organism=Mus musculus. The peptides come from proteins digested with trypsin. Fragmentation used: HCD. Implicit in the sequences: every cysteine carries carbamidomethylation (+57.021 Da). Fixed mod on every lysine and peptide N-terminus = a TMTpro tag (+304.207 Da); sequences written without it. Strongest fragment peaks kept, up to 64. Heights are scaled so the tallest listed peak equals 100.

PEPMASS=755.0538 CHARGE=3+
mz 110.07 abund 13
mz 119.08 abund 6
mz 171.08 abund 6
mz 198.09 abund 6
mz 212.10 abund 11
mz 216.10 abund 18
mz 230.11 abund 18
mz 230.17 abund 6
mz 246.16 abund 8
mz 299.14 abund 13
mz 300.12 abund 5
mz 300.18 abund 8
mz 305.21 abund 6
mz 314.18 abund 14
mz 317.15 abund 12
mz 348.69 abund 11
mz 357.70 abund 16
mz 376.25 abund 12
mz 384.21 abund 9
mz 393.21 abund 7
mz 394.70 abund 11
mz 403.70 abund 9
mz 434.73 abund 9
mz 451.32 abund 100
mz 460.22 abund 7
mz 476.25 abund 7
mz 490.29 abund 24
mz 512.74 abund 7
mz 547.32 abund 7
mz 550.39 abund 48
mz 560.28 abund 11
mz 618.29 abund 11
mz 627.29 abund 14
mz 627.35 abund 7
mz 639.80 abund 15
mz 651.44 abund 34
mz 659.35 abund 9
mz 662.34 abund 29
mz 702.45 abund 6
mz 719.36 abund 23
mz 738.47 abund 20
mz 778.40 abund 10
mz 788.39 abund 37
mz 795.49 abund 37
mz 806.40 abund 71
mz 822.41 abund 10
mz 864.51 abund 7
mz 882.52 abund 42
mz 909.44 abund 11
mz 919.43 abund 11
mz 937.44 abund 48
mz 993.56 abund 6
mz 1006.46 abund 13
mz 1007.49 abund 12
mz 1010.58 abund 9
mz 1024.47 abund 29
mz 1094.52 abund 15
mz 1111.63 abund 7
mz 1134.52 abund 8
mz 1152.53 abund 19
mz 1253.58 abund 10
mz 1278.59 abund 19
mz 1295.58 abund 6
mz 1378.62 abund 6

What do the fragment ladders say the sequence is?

The neutral mass of the precursor (m/z 755.0538, 3+) is 2262.140 Da.

The y ladder begins at 19.018 (water plus a proton) and is read from the C-terminus:
y1 451.32: +432.30 = K(+304.21)
y2 550.39: +99.07 = V
y3 651.44: +101.05 = T
y4 738.47: +87.03 = S
y5 795.49: +57.02 = G
y6 882.52: +87.03 = S
y7 1010.58: +128.06 = Q
y8 1111.63: +101.05 = T
Delta mass, final y ion to intact peptide (MH+): 1151.52 = a gap, left open

From a start of one proton (1.007), the b ions read from the N-terminal end:
b1 376.25: +375.24 = A with the terminal +304.21
b2 490.29: +114.04 = N
b3 547.32: +57.03 = G
b4 662.34: +115.02 = D
b5 719.36: +57.02 = G
b6 806.40: +87.04 = S
b7 937.44: +131.04 = M
b8 1024.47: +87.03 = S
b9 1152.53: +128.06 = Q
b10 1253.58: +101.05 = T

It matches ANGDGSMSQTQSGSTVK, which is 2262.141 Da by calculation.

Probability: 99%
Interpreted peaks: y1 (451.32), y2 (550.39), y3 (651.44), y4 (738.47), y5 (795.49), y6 (882.52), y7 (1010.58), y8 (1111.63), b1 (376.25), b2 (490.29), b3 (547.32), b4 (662.34), b5 (719.36), b6 (806.40), b7 (937.44), b8 (1024.47), b9 (1152.53), b10 (1253.58), y6-H2O (864.51), y7-NH3 (993.56), b6-H2O (788.39), b7-H2O (919.43), b8-H2O (1006.46), b9-H2O (1134.52), a6 (778.40), a7 (909.44), int(SQ-H2O) (198.09), int(QT-H2O) (212.10), int(SQ) (216.10), int(QT) (230.11), int(SQT-H2O) (299.14), int(SQT) (317.15), whole tag (305.21)